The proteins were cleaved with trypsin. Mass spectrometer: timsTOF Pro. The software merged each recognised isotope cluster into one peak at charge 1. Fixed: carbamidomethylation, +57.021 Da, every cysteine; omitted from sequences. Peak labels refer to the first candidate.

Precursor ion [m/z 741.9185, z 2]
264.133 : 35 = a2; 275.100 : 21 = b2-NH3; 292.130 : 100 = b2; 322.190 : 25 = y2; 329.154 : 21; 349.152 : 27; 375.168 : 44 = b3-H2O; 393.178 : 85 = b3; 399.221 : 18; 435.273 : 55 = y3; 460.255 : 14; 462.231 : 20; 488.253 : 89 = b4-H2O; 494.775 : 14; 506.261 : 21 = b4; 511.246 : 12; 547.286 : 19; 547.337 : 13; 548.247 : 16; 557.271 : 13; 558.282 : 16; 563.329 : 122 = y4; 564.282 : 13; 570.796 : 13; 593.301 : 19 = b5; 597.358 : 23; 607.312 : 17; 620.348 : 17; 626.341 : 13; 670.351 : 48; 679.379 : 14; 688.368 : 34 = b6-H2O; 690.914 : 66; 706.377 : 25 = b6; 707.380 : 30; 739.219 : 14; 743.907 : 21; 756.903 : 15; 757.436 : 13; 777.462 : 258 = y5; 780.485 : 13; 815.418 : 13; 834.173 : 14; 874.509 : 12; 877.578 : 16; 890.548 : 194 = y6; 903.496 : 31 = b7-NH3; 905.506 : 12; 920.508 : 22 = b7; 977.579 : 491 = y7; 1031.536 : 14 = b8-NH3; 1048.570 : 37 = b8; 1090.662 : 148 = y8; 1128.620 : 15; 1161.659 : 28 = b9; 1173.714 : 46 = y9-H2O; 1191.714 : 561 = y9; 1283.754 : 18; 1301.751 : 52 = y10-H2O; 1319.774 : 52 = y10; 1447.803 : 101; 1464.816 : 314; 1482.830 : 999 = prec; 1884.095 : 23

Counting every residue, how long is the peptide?
11 amino acid residues.

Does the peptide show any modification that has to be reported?
Yes. Mods: hydroxyisobutyrylation on K7.

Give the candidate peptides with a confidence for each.
YQTLSLK(+86.04)QLFR (very likely, 90%)

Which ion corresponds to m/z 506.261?
m/z 506.261 = b4; the first 4 residues (YQTL), charge 1+.